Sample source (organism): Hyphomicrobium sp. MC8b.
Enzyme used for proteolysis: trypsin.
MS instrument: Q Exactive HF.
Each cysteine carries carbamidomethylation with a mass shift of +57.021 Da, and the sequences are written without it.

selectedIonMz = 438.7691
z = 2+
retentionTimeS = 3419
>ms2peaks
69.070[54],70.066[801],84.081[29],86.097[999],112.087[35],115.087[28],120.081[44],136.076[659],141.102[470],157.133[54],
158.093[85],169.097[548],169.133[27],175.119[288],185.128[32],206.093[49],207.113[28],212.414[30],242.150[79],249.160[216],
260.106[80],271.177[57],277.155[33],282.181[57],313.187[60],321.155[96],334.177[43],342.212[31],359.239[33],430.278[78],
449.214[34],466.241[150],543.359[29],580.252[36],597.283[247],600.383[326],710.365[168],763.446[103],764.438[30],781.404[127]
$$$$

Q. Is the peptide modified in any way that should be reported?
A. No, there is none to report.

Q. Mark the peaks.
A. 175.119 y1, 359.239 y3, 430.278 y4, 543.359 y5, 600.383 y6, 763.446 y7, 277.155 b2, 334.177 b3, 158.093 y1-NH3, 271.177 y2-NH3, 342.212 y3-NH3, 249.160 a2, 157.133 int(LA-CO), 185.128 int(LA), 242.150 int(GLA), 313.187 int(GLAA), 86.097 imm L/I, 112.087 imm R-NH3, 136.076 imm Y

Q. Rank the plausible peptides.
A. IYGLAALR - high